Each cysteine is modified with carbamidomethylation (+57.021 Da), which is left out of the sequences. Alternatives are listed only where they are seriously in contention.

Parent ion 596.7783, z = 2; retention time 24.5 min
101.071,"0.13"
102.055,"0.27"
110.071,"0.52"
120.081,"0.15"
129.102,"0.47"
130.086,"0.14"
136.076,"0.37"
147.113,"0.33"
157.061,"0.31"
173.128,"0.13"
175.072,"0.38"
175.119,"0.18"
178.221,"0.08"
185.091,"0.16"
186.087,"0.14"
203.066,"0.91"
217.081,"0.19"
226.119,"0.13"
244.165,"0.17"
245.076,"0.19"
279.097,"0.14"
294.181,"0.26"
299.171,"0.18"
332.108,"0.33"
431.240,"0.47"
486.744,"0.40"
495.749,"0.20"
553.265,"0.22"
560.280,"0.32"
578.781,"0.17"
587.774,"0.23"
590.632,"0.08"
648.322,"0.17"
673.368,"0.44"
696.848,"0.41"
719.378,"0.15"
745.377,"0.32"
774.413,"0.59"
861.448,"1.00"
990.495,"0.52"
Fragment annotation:
ion	m/z
E immonium	102.06
H immonium	110.07
F immonium	120.08
y1-H2O	129.10
y1-NH3	130.09
y1	147.11
a2	175.07
b2	203.07
int. ES	217.08
int. DE	245.08
y2	294.18
b3	332.11
y3	431.24
y8-H2O++	486.74
y8++	495.75
y9++	553.27
y4	560.28
precursor-H2O++	587.77
y5	673.37
y6	774.41
y7	861.45
y8	990.50
Leading candidate: SDESTLEHFK (0.99)
Molecular formula: C51H77N13O20; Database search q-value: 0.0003

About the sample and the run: Conditions of this sample: run type: standard; material: synthetic tryptic peptide pool. Instrument and fragmentation method: Orbitrap Fusion ETD, HCD. No biological sample was used; the peptides were synthesised.